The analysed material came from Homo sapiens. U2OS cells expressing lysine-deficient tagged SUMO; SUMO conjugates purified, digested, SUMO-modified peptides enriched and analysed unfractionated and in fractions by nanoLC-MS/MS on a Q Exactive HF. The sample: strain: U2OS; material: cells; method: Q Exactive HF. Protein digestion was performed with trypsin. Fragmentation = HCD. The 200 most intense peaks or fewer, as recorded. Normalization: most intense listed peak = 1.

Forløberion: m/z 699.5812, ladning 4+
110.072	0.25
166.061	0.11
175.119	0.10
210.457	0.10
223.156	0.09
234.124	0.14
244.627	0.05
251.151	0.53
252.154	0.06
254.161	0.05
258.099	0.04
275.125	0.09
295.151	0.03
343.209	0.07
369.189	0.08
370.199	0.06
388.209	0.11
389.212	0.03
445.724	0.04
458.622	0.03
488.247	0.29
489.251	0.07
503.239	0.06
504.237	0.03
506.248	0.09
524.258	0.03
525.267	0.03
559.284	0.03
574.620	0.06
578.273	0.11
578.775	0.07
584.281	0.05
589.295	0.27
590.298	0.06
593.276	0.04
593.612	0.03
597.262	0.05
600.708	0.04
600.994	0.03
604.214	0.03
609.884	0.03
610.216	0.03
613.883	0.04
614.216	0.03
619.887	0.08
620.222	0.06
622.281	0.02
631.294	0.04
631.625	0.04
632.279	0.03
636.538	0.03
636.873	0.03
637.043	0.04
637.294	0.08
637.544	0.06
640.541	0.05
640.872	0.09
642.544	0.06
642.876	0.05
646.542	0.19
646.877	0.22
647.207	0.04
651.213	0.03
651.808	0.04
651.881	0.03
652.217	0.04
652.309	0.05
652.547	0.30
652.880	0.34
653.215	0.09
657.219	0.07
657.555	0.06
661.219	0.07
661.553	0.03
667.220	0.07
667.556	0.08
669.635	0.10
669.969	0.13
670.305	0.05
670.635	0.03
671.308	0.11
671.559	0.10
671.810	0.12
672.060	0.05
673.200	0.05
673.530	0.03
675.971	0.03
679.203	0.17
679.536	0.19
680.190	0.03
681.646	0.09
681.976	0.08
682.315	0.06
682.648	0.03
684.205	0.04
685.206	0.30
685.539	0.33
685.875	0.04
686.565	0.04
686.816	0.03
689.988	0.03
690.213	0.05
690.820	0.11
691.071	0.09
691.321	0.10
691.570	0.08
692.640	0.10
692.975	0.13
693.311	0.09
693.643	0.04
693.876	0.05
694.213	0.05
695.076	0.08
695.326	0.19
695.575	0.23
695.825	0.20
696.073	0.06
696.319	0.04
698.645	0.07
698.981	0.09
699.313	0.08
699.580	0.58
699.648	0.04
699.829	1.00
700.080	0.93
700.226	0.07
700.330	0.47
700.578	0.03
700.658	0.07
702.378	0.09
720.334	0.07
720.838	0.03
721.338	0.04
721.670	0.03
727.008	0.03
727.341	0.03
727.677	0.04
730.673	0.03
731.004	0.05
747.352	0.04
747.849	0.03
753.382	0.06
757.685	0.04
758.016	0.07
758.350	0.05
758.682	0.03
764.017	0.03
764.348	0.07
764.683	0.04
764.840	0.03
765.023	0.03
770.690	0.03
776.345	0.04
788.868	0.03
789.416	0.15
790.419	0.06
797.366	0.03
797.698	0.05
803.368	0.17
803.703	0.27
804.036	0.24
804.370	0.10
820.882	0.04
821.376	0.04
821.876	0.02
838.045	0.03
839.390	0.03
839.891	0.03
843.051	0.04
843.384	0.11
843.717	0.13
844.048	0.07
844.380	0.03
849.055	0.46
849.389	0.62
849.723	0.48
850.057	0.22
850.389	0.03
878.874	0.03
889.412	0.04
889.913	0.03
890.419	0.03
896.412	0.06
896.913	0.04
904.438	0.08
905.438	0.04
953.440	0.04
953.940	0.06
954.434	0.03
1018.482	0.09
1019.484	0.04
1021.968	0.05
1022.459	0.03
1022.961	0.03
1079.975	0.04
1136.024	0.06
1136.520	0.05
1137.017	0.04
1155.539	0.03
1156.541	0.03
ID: LHHHLDHNNTHHFHNDSITPSER
Assignment confidence: near certain, 99%
Also possible: none
Mods: none; Monoisotopic mass: 2794.2821 Da; Error: +4.9 ppm; Intensity explained: 63%; Source protein: Zinc transporter ZIP10 (SLC39A10, Q9ULF5); Location: 184-206; Observed mass: 2794.296 Da; Residues the ladder does not order: L5-D6, P20-E22
Peak identities:
699.829  p++++ isotope
700.080  p++++ 2nd isotope
849.389  y21+++ isotope
699.580  p++++
251.151  b2
849.723  y21+++ 2nd isotope
700.330  p++++ 3rd isotope
849.055  y21+++
488.247  y4
803.703  y20+++ isotope
589.295  y5
110.072  H immonium
804.036  y20+++ 2nd isotope
695.575  p-NH3++++ isotope
850.057  y21+++ 3rd isotope
695.825  p-NH3++++ 2nd isotope
695.326  p-NH3++++
803.368  y20+++
789.416  y7
669.969  b16+++ isotope
671.810  y22++++ 2nd isotope
578.273  y10++
671.308  y22++++
388.209  b3
669.635  b16+++
804.370  y20+++ 3rd isotope
671.559  y22++++ isotope
175.119  y1
223.156  a2
275.125  internal-HH
702.378  y6
1018.482  y9
681.646  y17+++
904.438  y8
681.976  y17+++ isotope
695.076  p-H2O++++
637.294  y21++++ isotope
720.334  y12++
758.016  y19+++ isotope
489.251  y4 isotope
578.775  y10++ isotope
896.412  y15++
590.298  y5 isotope
503.239  internal-HHLD
252.154  b2 isotope
682.315  y17+++ 2nd isotope
753.382  b6
696.073  p-NH3++++ 3rd isotope
1136.024  y19++
790.419  y7 isotope
953.940  y16++ isotope
637.544  y21++++ 2nd isotope
370.199  b3-H2O
670.305  b16+++ 2nd isotope
672.060  y22++++ 3rd isotope
652.309  y11++ isotope
1136.520  y19++ isotope
758.350  y19+++ 2nd isotope
1021.968  y17++
244.627  y4++
631.294  b15+++
747.352  b12++
953.440  y16++
757.685  y19+++
651.808  y11++
593.276  b14+++
721.338  y12++ 2nd isotope
1019.484  y9 isotope
637.043  y21++++
1137.017  y19++ 2nd isotope
820.882  b13++
905.438  y8 isotope
889.412  b14++
821.376  b13++ isotope
445.724  b7++
896.913  y15++ isotope
631.625  b15+++ isotope
720.838  y12++ isotope
1155.539  y10
788.868  y13++
954.434  y16++ 2nd isotope
758.682  y19+++ 3rd isotope
839.891  y14++ isotope
890.419  b14++ 2nd isotope
747.849  b12++ isotope
295.151  y5++
525.267  b4
1156.541  y10 isotope
839.390  y14++
670.635  b16+++ 3rd isotope
593.612  b14+++ isotope
682.648  y17+++ 3rd isotope
389.212  b3 isotope
889.913  b14++ isotope
821.876  b13++ 2nd isotope